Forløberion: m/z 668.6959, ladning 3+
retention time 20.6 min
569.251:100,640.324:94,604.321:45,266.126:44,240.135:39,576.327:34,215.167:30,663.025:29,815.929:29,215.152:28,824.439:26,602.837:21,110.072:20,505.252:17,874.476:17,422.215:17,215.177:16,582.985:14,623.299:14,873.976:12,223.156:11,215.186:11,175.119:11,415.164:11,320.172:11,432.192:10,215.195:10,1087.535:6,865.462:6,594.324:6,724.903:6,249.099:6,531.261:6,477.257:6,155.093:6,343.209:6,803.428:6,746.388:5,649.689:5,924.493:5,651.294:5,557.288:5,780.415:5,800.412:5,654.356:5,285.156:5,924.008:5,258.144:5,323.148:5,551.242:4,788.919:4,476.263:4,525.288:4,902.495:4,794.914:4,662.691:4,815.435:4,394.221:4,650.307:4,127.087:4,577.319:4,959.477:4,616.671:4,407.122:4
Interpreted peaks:
mz,ion
175.119,y1
343.209,y6++
476.263,y8++
602.837,y10++
788.919,y13++
824.439,y14++
873.976,y15++
582.985,y15+++
649.689,y17+++
258.144,b3
557.288,b6
800.412,b8
594.324,y10-NH3++
780.415,y13-NH3++
815.435,y14-H2O++
815.929,y14-NH3++
865.462,y15-NH3++
240.135,b3-H2O
662.691,prec-H2O+++
663.025,prec-NH3+++
110.072,imm(H)
874.476,y15++ iso1
Putative peptide: GTVVAEKDRPHEGTRPVR
Estimated confidence: 0.90
Modifications: none | Theoretical neutral mass: 2003.0661 Da | Intensity explained: 31% | Order not shown by the fragments: T2-V3, K7-D8, R9-P10, H11-E12, G13-V17

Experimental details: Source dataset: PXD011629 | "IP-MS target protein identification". The sample was digested using trypsin. MS/MS fragmentation: HCD.